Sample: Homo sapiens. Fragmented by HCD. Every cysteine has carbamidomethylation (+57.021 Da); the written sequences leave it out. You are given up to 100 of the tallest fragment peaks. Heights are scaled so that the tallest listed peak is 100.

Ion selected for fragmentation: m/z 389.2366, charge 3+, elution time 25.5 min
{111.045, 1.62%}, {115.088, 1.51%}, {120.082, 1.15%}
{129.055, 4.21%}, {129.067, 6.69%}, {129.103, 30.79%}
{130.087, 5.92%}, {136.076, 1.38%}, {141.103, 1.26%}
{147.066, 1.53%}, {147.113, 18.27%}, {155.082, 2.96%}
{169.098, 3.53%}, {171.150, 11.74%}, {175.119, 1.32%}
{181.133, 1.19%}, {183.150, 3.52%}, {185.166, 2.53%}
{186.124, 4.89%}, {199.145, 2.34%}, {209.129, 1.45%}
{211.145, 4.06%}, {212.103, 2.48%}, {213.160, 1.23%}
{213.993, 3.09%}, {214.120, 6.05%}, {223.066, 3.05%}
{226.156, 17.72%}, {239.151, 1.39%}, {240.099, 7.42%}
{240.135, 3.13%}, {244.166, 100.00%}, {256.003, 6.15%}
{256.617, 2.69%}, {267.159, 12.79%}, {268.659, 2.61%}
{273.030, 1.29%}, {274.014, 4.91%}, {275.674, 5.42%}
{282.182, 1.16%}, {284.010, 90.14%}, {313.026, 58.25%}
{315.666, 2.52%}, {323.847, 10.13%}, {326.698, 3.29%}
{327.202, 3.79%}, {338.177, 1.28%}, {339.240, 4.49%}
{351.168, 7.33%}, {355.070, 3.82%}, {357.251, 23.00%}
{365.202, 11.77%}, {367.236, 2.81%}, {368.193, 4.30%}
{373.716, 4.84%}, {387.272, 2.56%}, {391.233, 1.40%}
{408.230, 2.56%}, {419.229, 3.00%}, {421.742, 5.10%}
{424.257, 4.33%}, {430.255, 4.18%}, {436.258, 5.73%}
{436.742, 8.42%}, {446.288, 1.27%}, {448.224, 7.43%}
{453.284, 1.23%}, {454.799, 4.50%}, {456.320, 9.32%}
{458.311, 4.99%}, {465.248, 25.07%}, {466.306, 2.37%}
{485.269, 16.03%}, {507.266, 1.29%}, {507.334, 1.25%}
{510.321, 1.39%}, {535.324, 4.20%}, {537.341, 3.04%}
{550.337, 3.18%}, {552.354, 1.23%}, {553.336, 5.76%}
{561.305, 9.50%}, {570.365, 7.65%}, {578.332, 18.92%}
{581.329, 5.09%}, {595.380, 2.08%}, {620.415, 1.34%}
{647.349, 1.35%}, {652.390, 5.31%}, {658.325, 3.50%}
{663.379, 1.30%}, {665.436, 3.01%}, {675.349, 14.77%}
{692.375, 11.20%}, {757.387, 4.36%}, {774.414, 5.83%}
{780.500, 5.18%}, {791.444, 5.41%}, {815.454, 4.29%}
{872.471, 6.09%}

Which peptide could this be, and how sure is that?
EQKPLNVIPK (firm)

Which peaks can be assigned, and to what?
y1	147.113
y2	244.166
y3	357.251
y4	456.320
y5	570.365
y7	780.500
y8^2+	454.799
y1-H2O	129.103
y1-NH3	130.087
y2-H2O	226.156
y3-H2O	339.240
y5-NH3	553.336
y8-NH3^2+	446.288
y9-NH3^2+	510.321
b2-H2O	240.099
b3-H2O	368.193
b4-H2O	465.248
b5-H2O	578.332
b6-H2O	692.375
b7-H2O	791.444
internal-LNV	327.202
internal-PLNV	424.257
internal-KPLN	453.284
internal-PLNVI	537.341

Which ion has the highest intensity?
m/z 244.166 corresponds to y2, i.e. the last 2 residues (PK), charge 1+.

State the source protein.
Integrin beta-1-binding protein 2 (ITGB1BP2, Q9UKP3), residues 86 to 95.